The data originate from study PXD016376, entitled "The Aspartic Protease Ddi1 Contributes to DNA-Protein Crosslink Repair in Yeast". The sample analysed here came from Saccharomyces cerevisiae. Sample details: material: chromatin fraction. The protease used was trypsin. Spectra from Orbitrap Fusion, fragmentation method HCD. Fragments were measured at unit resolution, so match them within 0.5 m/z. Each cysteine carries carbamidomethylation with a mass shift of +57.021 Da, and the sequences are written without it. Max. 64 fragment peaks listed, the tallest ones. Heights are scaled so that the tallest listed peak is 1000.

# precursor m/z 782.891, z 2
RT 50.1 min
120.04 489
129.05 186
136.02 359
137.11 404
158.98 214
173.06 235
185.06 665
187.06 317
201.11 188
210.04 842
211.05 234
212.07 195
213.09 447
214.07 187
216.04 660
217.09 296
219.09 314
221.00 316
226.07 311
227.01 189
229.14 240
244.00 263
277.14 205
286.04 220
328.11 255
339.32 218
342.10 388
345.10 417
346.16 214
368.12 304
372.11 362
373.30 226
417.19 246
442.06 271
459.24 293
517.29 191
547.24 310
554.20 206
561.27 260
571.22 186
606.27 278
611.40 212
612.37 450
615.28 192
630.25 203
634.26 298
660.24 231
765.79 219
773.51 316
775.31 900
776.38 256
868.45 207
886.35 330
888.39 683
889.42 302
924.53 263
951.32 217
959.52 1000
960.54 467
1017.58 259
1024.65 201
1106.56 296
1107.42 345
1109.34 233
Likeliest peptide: TNENFAIYSDALAK[Label:13C(6)15N(2)]
Match confidence: near certain, 99%
Lower-ranked matches: none
Bonds covered: 9 of 13
Protein's organism: Saccharomyces cerevisiae
Order not shown by the fragments: T1-N2, S9-A11, A13-K14
Peak labels:
| m/z | ion |
|---|---|
| 226.07 | y2 |
| 339.32 | y3 |
| 612.37 | y6 |
| 775.31 | y7 |
| 888.39 | y8 |
| 959.52 | y9 |
| 1106.56 | y10 |
| 216.04 | b2 |
| 345.10 | b3 |
| 459.24 | b4 |
| 606.27 | b5 |
| 137.11 | y1-18 |
| 328.11 | b3-17 |
| 442.06 | b4-17 |
| 660.24 | b6-17 |
| 773.51 | parent-18^2 |
| 120.04 | imm F |
| 136.02 | imm Y |
| 776.38 | y7 isotope |
| 889.42 | y8 isotope |
| 960.54 | y9 isotope |